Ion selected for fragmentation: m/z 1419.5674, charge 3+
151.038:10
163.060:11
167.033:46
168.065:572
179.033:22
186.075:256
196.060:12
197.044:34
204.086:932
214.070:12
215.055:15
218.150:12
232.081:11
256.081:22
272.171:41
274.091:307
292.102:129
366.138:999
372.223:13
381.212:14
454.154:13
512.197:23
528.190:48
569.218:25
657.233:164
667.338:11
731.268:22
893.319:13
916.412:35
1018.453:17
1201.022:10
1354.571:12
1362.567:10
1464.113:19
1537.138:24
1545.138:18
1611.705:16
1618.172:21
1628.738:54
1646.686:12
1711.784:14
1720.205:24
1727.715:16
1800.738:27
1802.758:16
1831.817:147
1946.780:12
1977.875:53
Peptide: VDLEDFEN[Glycan:HexNAc6Hex6Fuc1NeuAc1]NTAYAK 0.90
Mass error: -0.6 ppm
Explained intensity: 86%
Backbone bonds with an ion: 3 of 13
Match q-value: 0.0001
Observed mass: 4255.680 Da
Order not fixed by the main ion series: V1-N8, N9-A11, A13-K14
What each peak is:
| m/z | ion |
|---|---|
| 168.065 | oxonium HexNAc-2H2O |
| 186.075 | oxonium HexNAc-H2O |
| 204.086 | oxonium HexNAc |
| 218.150 | y2+ |
| 274.091 | oxonium NeuAc-H2O |
| 292.102 | oxonium NeuAc |
| 366.138 | oxonium HexHexNAc |
| 381.212 | y3+ |
| 512.197 | oxonium HexHexNAcFuc |
| 528.190 | oxonium Hex2HexNAc |
| 657.233 | oxonium HexHexNAcNeuAc |
| 667.338 | y6+ |
| 916.412 | Y1++ |
| 1628.738 | Y0+ |
| 1831.817 | Y1+ |
| 1977.875 | Y1+Fuc+ |

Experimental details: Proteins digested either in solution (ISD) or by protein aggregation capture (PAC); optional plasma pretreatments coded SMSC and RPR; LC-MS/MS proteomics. Digestion of the proteins employed trypsin. These are HCD spectra.